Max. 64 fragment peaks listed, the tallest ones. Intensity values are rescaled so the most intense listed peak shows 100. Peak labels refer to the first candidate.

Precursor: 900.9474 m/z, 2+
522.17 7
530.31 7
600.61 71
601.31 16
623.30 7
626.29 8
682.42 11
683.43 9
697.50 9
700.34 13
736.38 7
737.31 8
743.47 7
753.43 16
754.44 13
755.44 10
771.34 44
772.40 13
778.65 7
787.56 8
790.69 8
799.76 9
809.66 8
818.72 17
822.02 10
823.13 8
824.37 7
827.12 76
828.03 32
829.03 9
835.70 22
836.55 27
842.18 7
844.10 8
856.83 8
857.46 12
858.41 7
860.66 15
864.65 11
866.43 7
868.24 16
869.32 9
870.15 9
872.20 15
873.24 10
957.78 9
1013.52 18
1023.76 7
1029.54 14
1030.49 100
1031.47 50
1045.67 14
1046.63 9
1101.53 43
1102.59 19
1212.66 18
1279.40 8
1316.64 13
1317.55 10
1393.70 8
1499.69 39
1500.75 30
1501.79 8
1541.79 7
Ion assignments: 522.17 (y4), 601.31 (y5-H2O), 682.42 (b6-H2O), 697.50 (b13 2+), 700.34 (b6), 743.47 (a7), 753.43 (b7-H2O), 771.34 (b7), 772.40 (b7 isotope), 1030.49 (y9), 1031.47 (y9 isotope), 1101.53 (y10), 1102.59 (y10 isotope), 1316.64 (y12), 1317.55 (y12 isotope), 1393.70 (b13), 1541.79 (y14-H2O)
Candidates, best first: {"KLNESQAPKADN(-nh3)NFNK": 0.60, "KLNESQAPKADNN(-nh3)FNK": 0.10, "anything else": 0.30}

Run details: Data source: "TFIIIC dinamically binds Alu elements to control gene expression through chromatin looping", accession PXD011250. The material is from Homo sapiens. Sample conditions: extract: chromatin immunoprecipitation, on-bead tryptic digest. The protease here was trypsin. The spectra come from LTQ Orbitrap Velos, and fragmentation was by CID. MS2 resolution: low (0.5 m/z tolerance).